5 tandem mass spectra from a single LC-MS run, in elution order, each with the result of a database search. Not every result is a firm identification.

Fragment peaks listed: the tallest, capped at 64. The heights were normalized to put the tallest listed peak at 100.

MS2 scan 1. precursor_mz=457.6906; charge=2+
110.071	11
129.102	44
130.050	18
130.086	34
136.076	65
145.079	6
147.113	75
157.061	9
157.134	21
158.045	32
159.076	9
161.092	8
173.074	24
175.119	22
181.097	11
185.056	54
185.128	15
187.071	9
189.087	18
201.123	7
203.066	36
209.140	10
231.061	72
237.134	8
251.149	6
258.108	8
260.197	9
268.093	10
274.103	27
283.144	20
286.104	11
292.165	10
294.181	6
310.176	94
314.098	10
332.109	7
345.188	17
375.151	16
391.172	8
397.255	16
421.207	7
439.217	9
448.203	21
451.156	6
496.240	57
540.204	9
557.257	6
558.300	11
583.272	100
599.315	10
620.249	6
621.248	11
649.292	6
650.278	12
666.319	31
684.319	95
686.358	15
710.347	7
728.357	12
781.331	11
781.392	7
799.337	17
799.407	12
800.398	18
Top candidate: N(deam)DTSGEYK (confidence 99%)
Identified fragments: {"129.102": "y1-18", "130.086": "y1-17", "136.076": "imm. Y", "147.113": "y1", "159.076": "int GE-28", "161.092": "int TS-28", "187.071": "int GE", "189.087": "int TS", "203.066": "a2", "231.061": "b2", "274.103": "int SGE", "292.165": "y2-18", "310.176": "y2", "314.098": "b3-18", "332.109": "b3", "375.151": "int TSGE", "391.172": "y7-18^2", "421.207": "y3-18", "439.217": "y3", "496.240": "y4", "583.272": "y5", "684.319": "y6", "781.331": "y7-18"}

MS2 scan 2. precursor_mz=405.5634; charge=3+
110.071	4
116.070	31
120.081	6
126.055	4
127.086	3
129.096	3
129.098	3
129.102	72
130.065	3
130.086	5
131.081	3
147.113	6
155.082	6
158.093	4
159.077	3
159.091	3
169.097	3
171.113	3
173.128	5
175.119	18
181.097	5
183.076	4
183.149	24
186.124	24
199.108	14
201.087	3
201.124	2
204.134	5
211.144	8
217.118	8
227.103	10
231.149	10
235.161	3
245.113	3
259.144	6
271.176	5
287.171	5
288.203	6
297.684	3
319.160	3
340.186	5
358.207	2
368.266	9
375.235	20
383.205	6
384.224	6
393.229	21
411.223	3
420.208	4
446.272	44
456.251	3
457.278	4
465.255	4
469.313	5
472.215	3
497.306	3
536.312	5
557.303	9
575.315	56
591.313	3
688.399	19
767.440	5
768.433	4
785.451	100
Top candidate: (ac)-TTGKPIEASIR (confidence 99%)
Identified fragments: {"116.070": "a1", "131.081": "int TG-28", "158.093": "y1-17", "159.077": "int TG", "173.128": "int SI-28", "175.119": "y1", "183.076": "int EA-18", "183.149": "int PI-28", "186.124": "int GK", "201.087": "int EA", "201.124": "int SI", "211.144": "int PI", "217.118": "a2", "227.103": "b2-18", "245.113": "b2", "271.176": "y2-17", "287.171": "int TGK", "288.203": "y2", "340.186": "int PIE", "358.207": "y3-17", "375.235": "y3", "384.224": "y7-18^2", "393.229": "y7^2", "411.223": "int PIEA", "446.272": "y4", "457.278": "y8^2", "536.312": "y10^2", "557.303": "y5-18", "575.315": "y5", "688.399": "y6", "767.440": "y7-18", "785.451": "y7"}

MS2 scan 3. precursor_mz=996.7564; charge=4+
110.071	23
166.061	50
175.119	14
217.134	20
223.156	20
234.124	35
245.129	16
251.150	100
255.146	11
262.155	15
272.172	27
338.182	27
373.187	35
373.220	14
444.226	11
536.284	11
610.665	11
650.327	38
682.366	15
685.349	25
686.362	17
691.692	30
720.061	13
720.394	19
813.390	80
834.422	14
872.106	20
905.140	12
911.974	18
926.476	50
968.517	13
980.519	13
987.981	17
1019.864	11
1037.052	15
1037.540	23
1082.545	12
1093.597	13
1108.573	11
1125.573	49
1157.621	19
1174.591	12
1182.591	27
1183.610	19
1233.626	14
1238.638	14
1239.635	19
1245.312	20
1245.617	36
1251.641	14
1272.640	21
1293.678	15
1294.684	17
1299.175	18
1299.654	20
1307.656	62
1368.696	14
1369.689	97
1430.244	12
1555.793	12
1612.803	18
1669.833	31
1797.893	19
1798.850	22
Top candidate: IHSLSSNKPQRPVFTHENIQGGGEPFQALYNYTPR isolated at M+1 (confidence 90%)
Identified fragments: {"110.071": "imm. H", "175.119": "y1", "217.134": "b4-18^2", "223.156": "a2", "245.129": "int PF", "251.150": "b2", "255.146": "y2-17", "272.172": "y2", "338.182": "b3", "373.187": "int PFQ", "373.220": "y3", "444.226": "int PFQA", "536.284": "y4", "610.665": "b16^3", "650.327": "y5", "685.349": "y11^2", "691.692": "b18^3", "813.390": "y6", "872.106": "b24^3", "926.476": "y7", "1125.573": "y9", "1157.621": "b20^2", "1272.640": "y10", "1307.656": "b24^2", "1369.689": "y11"}

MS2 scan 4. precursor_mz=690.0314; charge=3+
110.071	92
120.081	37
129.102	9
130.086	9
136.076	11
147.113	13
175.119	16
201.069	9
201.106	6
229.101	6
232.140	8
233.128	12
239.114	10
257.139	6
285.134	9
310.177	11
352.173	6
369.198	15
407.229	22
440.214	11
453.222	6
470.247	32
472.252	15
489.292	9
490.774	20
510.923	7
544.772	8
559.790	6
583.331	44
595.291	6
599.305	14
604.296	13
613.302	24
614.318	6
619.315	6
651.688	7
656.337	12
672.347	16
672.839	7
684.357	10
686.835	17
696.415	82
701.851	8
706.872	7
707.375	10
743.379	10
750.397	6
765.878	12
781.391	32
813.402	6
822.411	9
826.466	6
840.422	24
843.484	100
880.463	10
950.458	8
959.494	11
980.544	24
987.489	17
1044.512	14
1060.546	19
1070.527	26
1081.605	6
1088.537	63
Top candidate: N(deam)SLRPSPSFTHFLLTHGR (confidence 99%)
Identified fragments: {"110.071": "imm. H", "120.081": "imm. F", "175.119": "y1", "232.140": "y2", "239.114": "int TH", "257.139": "int HF-28", "285.134": "int HF", "352.173": "y3-17", "369.198": "y3", "453.222": "y4-17", "470.247": "y4", "472.252": "b4", "490.774": "y8^2", "544.772": "b10^2", "583.331": "y5", "604.296": "b11-18^2", "613.302": "b11^2", "651.688": "y17^3", "656.337": "b6", "684.357": "precursor-17^3", "686.835": "b12^2", "696.415": "y6", "706.872": "y12^2", "707.375": "y12^2 isotope", "743.379": "b13^2", "750.397": "y13^2", "822.411": "b8-18", "840.422": "b8", "843.484": "y7", "959.494": "a9", "980.544": "y8", "987.489": "b9", "1060.546": "a10", "1070.527": "b10-18", "1088.537": "b10"}

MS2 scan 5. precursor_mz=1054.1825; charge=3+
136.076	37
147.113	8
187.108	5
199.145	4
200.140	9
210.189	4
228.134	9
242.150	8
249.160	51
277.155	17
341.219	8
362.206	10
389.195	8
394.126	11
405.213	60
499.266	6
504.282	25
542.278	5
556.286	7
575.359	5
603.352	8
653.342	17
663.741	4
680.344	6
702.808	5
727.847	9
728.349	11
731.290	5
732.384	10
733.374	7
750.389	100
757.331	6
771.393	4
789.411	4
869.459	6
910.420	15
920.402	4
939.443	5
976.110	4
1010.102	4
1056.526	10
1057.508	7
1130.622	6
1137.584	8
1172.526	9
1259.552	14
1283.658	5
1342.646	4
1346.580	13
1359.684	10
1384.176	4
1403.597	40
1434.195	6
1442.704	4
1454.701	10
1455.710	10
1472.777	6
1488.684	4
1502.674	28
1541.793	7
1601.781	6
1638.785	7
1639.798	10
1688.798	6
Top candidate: YIQVVYLHN(deam)NNISVVGSSDFC(cam)PPGHNTK (confidence 45%); or YIQVVYLHNNN(deam)ISVVGSSDFC(cam)PPGHNTK (confidence 35%); or YIQVVYLHNN(deam)NISVVGSSDFC(cam)PPGHNTK (confidence 20%)
Positional isomers that this scan does not fully resolve.
Identified fragments (best match): {"136.076": "imm. Y", "147.113": "y1", "187.108": "int SV", "199.145": "int VV", "200.140": "int QV-28", "228.134": "int QV", "242.150": "int IQ", "249.160": "a2", "277.155": "b2", "341.219": "int IQV", "362.206": "y3", "389.195": "int PPGH", "405.213": "b3", "499.266": "y4", "504.282": "b4", "556.286": "y5", "575.359": "a5", "603.352": "b5", "653.342": "y6", "680.344": "b11^2", "732.384": "y7-18", "733.374": "y7-17", "750.389": "y7", "771.393": "b13-18^2", "910.420": "y8", "1057.508": "y9", "1172.526": "y10", "1259.552": "y11", "1342.646": "b11-17", "1346.580": "y12", "1359.684": "b11", "1403.597": "y13", "1434.195": "y26-17^2", "1442.704": "y26^2", "1455.710": "b12-17", "1472.777": "b12", "1502.674": "y14", "1541.793": "b13-18", "1688.798": "y16"}

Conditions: Material from Homo sapiens was analysed. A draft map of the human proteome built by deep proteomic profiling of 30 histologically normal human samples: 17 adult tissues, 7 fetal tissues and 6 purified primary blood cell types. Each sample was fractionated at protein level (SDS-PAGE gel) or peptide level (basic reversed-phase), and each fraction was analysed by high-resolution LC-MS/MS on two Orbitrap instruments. Sample conditions: clinical group: histologically normal; time: adult; material: urinary bladder; extract: SDS-PAGE gel protein fractionation; method: gel fractionation, LTQ Orbitrap Elite; fraction: 11. enzyme=trypsin. Fragmented using HCD.